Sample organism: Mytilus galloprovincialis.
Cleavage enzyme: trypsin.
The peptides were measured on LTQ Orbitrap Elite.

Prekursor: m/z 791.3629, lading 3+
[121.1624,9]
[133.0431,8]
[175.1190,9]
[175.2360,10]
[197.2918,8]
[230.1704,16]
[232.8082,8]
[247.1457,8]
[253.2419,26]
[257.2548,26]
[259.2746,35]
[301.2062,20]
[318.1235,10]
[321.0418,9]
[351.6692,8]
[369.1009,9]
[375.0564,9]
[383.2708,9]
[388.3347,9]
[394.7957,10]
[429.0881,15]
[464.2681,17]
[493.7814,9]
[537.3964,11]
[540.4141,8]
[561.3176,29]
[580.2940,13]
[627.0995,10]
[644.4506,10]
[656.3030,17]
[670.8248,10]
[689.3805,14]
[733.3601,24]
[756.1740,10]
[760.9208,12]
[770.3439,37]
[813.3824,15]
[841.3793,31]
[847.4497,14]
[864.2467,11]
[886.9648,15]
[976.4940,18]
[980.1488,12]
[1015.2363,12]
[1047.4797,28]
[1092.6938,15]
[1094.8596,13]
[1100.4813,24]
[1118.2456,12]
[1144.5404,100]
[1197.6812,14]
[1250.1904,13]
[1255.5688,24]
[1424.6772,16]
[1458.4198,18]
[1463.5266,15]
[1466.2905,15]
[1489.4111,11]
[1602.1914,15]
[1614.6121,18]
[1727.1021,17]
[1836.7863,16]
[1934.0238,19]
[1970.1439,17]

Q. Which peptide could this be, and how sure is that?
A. {"[+229.1629]-C[+57.0215]HENAVC[+57.0215]QPNAEGDLLC[+57.0215]R": "99%"}

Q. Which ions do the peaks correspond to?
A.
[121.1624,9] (?)
[133.0431,8] (immonium C(cam))
[175.1190,9] (y1)
[175.2360,10] (?)
[197.2918,8] (?)
[230.1704,16] (cleaved tag)
[232.8082,8] (?)
[247.1457,8] (?)
[253.2419,26] (?)
[257.2548,26] (?)
[259.2746,35] (?)
[301.2062,20] (?)
[318.1235,10] (y2-17)
[321.0418,9] (?)
[351.6692,8] (?)
[369.1009,9] (?)
[375.0564,9] (?)
[383.2708,9] (?)
[388.3347,9] (?)
[394.7957,10] (?)
[429.0881,15] (?)
[464.2681,17] (?)
[493.7814,9] (?)
[537.3964,11] (?)
[540.4141,8] (?)
[561.3176,29] (y4)
[580.2940,13] (?)
[627.0995,10] (?)
[644.4506,10] (?)
[656.3030,17] (b3)
[670.8248,10] (?)
[689.3805,14] (?)
[733.3601,24] (y6)
[756.1740,10] (?)
[760.9208,12] (?)
[770.3439,37] (b4)
[813.3824,15] (a5)
[841.3793,31] (b5)
[847.4497,14] (?)
[864.2467,11] (?)
[886.9648,15] (?)
[976.4940,18] (?)
[980.1488,12] (?)
[1015.2363,12] (?)
[1047.4797,28] (y9)
[1092.6938,15] (?)
[1094.8596,13] (?)
[1100.4813,24] (b7)
[1118.2456,12] (?)
[1144.5404,100] (y10)
[1197.6812,14] (?)
[1250.1904,13] (?)
[1255.5688,24] (y11-17)
[1424.6772,16] (?)
[1458.4198,18] (?)
[1463.5266,15] (?)
[1466.2905,15] (?)
[1489.4111,11] (?)
[1602.1914,15] (?)
[1614.6121,18] (?)
[1727.1021,17] (?)
[1836.7863,16] (?)
[1934.0238,19] (?)
[1970.1439,17] (?)

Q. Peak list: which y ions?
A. y1, y4, y6, y9 and y10.

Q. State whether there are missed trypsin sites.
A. Missed sites: 0.

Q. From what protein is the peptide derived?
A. Uncharacterized protein (MGAL_10B020862, A0A8B6ERS9), residues 680 to 697; number of other genes with the same peptide: 1.

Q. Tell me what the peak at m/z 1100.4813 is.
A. m/z 1100.4813 is labelled b7, which refers to the first 7 residues (CHENAVC), charge 1+.